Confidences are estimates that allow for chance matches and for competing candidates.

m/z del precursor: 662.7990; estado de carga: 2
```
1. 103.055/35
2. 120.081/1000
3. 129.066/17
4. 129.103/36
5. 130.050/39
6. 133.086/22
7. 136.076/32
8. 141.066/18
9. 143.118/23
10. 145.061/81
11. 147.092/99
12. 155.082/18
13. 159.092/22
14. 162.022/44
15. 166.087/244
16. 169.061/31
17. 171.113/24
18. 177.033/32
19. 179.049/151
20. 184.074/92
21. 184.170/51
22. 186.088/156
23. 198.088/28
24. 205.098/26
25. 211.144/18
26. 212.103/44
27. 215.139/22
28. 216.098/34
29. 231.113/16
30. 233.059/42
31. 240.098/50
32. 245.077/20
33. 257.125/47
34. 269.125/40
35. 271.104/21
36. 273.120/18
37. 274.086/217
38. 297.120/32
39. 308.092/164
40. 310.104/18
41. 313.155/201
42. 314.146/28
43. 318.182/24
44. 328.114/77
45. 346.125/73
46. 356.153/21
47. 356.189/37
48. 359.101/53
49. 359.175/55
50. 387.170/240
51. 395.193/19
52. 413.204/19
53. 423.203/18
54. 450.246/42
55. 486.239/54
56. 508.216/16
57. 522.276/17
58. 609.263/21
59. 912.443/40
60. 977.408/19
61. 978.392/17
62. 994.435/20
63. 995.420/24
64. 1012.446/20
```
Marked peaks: y1 +F at 166.087, y2 +F at 313.155, b2 +AN at 186.088, b3 +A at 257.125, b4 +G at 314.146, b11 at 1012.446, y3-H2O at 423.203, b2-NH3 at 169.061, b3-NH3 at 240.098, b4-NH3 at 297.120, b6-NH3 at 508.216, b7-NH3 at 609.263, b11-H2O at 994.435, b11-NH3 at 995.420, internal AG at 129.066, internal GS at 145.061, internal GP at 155.082, internal NT-H2O at 198.088, internal PN at 212.103, internal NT at 216.098, internal GPN at 269.125, internal TNG at 273.120, imm. F at 120.081
Likeliest peptide: ANAGPNTNGSQFF (prob. 90%)
PTMs: none
Chemical formula: C57H81N17O20
Calculated monoisotopic mass: 1323.5844 Da
Bond coverage: 5 of 12
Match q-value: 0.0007
Measured neutral mass: 1323.583 Da

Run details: Sample organism: Mus musculus. Heat-stabilized tissue extracted with 0.5% acetic acid or 6 M urea, 10 kDa MWCO filtration, C8 StageTips, no reduction/alkylation; nano-LC C18 160 min gradient on Q Exactive/QE HF, top6 HCD DDA. Digestion protocol: none (no protease). Tandem mass spectra were obtained by HCD.